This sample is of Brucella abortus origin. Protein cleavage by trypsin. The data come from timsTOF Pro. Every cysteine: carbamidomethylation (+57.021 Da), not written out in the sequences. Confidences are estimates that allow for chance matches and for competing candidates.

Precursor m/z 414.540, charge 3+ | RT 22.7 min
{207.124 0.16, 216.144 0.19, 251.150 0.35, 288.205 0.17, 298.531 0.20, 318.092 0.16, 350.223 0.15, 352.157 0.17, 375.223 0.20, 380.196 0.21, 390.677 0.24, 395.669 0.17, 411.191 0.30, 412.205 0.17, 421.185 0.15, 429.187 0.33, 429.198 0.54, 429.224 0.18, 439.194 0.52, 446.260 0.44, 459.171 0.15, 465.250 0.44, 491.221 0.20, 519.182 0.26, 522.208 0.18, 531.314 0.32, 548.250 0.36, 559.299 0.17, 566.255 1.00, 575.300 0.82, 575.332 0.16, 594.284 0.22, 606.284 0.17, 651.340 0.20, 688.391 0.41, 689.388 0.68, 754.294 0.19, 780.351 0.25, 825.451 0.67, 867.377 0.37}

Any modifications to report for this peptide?
No reportable modification.

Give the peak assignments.
b3 318.09, y3 375.22, internal-LEAD 429.20, internal-SDVH 439.19, y4 446.26, b10 2+ 548.25, y5 575.30, y6 688.39, y7 825.45, b8 867.38

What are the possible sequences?
DSDVHLEADIK
Conf.: 0.99

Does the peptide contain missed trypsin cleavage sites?
Count: 0.

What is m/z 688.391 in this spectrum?
m/z 688.391 is identified as y6, representing the last 6 residues (LEADIK), charge 1+.